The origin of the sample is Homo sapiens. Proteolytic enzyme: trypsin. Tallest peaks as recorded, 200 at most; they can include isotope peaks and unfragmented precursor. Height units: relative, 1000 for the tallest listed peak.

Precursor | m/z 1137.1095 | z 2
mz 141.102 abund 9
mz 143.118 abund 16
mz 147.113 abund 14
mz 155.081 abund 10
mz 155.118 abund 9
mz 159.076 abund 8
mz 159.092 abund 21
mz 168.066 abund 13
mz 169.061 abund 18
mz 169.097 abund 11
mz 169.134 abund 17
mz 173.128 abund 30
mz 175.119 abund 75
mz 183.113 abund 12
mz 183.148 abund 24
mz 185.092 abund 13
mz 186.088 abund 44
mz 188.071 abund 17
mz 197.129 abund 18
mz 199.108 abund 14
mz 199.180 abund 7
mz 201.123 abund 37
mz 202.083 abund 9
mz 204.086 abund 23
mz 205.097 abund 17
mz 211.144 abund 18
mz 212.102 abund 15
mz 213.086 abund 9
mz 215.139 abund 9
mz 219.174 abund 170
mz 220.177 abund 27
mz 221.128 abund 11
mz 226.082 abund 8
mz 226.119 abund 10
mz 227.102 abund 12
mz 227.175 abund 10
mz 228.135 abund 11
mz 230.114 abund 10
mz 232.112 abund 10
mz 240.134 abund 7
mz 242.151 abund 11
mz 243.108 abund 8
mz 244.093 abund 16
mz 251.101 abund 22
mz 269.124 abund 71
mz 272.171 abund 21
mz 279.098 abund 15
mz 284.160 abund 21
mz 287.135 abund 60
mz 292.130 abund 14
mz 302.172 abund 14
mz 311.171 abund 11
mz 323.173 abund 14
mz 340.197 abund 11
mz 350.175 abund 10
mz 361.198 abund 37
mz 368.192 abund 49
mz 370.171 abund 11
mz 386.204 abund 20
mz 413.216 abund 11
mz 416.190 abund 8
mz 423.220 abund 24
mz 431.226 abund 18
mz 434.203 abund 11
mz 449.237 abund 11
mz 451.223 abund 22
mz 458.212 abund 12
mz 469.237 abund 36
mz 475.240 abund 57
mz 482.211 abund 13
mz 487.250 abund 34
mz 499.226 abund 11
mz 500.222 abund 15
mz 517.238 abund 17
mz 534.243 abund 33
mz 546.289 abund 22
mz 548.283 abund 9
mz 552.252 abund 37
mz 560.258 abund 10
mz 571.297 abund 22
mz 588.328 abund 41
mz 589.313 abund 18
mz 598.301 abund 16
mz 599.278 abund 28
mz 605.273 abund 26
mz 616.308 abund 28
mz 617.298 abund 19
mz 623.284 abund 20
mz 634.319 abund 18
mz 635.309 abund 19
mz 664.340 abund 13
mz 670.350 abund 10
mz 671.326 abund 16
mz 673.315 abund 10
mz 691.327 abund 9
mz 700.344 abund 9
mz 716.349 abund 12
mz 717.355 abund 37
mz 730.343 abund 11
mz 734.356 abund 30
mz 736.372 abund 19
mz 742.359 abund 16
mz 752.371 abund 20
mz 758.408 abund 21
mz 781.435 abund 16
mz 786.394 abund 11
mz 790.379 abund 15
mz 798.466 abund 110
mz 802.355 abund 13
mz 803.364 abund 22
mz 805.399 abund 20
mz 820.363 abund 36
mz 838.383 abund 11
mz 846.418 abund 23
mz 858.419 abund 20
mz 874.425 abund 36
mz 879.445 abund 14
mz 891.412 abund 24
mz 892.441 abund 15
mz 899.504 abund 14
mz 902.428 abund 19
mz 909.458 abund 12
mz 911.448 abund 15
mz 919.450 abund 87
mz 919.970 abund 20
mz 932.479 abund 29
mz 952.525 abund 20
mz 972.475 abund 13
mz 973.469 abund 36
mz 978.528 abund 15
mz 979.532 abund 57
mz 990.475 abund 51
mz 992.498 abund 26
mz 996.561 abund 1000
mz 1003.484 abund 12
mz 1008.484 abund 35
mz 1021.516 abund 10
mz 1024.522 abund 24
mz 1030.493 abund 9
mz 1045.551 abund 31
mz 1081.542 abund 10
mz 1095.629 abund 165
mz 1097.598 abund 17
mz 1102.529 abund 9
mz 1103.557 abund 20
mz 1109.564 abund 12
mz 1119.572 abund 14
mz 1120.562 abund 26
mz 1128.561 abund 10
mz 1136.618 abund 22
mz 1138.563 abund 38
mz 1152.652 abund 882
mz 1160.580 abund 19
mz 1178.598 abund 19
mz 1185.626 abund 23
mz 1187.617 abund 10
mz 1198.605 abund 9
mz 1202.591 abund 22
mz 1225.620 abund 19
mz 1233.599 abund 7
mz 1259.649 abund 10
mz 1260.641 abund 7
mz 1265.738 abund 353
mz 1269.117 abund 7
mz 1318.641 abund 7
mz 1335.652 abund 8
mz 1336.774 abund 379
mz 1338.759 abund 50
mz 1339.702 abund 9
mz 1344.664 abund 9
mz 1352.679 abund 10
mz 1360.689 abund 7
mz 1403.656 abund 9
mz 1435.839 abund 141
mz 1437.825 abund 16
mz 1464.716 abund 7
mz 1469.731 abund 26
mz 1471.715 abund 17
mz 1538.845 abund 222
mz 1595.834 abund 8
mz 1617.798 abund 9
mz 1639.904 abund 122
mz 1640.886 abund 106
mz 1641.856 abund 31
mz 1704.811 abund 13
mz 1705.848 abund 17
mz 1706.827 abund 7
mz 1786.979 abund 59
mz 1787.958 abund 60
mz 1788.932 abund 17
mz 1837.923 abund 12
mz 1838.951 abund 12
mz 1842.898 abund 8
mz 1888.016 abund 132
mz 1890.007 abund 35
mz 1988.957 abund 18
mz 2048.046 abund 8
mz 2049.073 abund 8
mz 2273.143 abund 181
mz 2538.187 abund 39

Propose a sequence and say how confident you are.
#1 GQTVTFTCVAIGVPTPIINWR (confidence 99%)

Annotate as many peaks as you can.
159.092 (imm. W) | 169.061 (b2-NH3) | 169.134 (int. VP-CO) | 173.128 (int. TV-CO) | 175.119 (y1) | 183.113 (int. TV-H2O) | 183.148 (int. PI-CO) | 186.088 (b2) | 197.129 (int. VP) | 199.108 (int. PT) | 199.180 (int. II-CO) | 201.123 (int. TV) | 211.144 (int. PI) | 212.102 (int. QT-H2O) | 227.175 (int. II) | 228.135 (int. IN) | 230.114 (int. QT) | 242.151 (int. AIG) | 269.124 (b3-H2O) | 284.160 (int. TVT-H2O) | 287.135 (b3) | 302.172 (int. TVT) | 361.198 (y2) | 368.192 (b4-H2O) | 386.204 (b4) | 449.237 (int. TVTF) | 458.212 (y3-NH3) | 469.237 (b5-H2O) | 475.240 (y3) | 487.250 (b5) | 571.297 (y4-NH3) | 588.328 (y4) | 616.308 (b6-H2O) | 617.298 (b6-NH3) | 634.319 (b6) | 717.355 (b7-H2O) | 781.435 (y6-NH3) | 798.466 (y6) | 820.363 (b8-H2O) | 838.383 (b8) | 899.504 (y7) | 979.532 (y8-NH3) | 990.475 (b10-H2O) | 996.561 (y8) | 1008.484 (b10) | 1095.629 (y9) | 1103.557 (b11-H2O) | 1152.652 (y10) | 1160.580 (b12-H2O) | 1178.598 (b12) | 1259.649 (b13-H2O) | 1265.738 (y11) | 1336.774 (y12) | 1435.839 (y13) | 1538.845 (y14) | 1639.904 (y15) | 1786.979 (y16) | 1888.016 (y17)

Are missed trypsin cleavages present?
No.

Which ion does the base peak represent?
The ion y8 accounts for m/z 996.561: the last 8 residues (PTPIINWR), charge 1+.

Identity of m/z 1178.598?
Peak at m/z 1178.598, assigned b12: the first 12 residues (GQTVTFTCVAIG), charge 1+.